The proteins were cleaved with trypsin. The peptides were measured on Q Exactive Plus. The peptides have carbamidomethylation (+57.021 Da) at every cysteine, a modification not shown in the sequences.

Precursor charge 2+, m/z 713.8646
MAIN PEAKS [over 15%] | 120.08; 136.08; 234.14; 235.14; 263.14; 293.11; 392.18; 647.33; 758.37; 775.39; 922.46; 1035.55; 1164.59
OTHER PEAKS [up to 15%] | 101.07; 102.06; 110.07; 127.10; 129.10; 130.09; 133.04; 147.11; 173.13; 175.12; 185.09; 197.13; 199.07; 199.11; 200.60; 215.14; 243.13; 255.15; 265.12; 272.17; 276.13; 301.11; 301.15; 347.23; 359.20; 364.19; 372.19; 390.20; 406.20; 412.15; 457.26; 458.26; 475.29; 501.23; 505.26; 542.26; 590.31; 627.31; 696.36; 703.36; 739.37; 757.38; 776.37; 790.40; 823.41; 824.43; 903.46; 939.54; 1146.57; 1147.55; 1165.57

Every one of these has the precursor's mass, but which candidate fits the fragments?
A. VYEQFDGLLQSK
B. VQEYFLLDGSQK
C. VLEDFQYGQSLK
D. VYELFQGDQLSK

D, VYELFQGDQLSK.

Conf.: very high, 99%
Fragment annotation: 147.11 y1; 234.14 y2; 347.23 y3; 475.29 y4; 590.31 y5; 647.33 y6; 775.39 y7; 922.46 y8; 1035.55 y9; 1164.59 y10; 263.14 b2; 392.18 b3; 505.26 b4; 129.10 y1-H2O; 130.09 y1-NH3; 458.26 y4-NH3; 757.38 y7-H2O; 758.37 y7-NH3; 1146.57 y10-H2O; 1147.55 y10-NH3; 235.14 a2; 364.19 a3; 215.14 EL-CO internal; 243.13 EL internal; 265.12 YE-CO internal; 276.13 FQ internal; 293.11 YE internal; 301.11 QGD internal; 372.19 ELF-H2O internal; 390.20 ELF internal; 406.20 YEL internal; 101.07 imm Q; 102.06 imm E; 120.08 imm F; 136.08 imm Y